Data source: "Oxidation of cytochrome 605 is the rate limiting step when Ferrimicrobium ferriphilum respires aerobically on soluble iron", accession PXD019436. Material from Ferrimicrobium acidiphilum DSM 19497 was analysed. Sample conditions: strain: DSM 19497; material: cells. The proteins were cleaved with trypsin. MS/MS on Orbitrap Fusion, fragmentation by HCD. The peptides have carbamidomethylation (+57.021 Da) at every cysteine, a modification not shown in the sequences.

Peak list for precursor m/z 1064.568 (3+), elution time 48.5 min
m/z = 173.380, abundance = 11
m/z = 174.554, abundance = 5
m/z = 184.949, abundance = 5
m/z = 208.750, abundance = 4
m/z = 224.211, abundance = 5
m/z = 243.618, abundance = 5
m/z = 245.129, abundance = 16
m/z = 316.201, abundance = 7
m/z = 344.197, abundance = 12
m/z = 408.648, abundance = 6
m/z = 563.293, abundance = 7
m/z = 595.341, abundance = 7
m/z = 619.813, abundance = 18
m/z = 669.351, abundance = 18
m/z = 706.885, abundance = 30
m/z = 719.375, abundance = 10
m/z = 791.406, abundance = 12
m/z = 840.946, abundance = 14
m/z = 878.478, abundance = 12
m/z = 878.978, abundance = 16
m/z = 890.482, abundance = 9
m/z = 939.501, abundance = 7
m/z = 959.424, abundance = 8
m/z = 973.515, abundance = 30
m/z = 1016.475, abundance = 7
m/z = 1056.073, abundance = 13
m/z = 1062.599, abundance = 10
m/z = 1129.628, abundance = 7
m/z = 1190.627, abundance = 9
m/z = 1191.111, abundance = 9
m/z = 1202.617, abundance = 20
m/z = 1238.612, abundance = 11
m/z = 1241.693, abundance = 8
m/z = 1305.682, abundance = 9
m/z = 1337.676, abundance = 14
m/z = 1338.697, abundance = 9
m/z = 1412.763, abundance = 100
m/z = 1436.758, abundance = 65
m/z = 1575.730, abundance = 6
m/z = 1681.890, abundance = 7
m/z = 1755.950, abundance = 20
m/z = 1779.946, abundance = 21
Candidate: SYGGVHPALGALDVVPFVPLGATPLEAAVSMR
Conf.: good
Molecular formula: C146H231N37O41S | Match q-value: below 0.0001 | Source protein: glutamate formimidoyltransferase (FEAC_18680, A0A0D8FTV9) | Position in protein: 68-99 | Organism: Ferrimicrobium acidiphilum | Order not shown by the fragments: S1-D13, P16-F17, P19-L20, G21-T23, P24-A27, A28-R32
Fragment annotation: 245.13 [int(PF)], 344.20 [int(VPF)], 563.29 [y5], 619.81 [b13^2+], 669.35 [b14^2+], 706.89 [y14^2+], 840.95 [b17^2+], 878.48 [y17^2+], 878.98 [y17^2+ isotope], 890.48 [b18^2+], 973.52 [y9], 1202.62 [y12], 1238.61 [b13], 1337.68 [b14], 1412.76 [y14], 1436.76 [b15], 1755.95 [y17], 1779.95 [b18]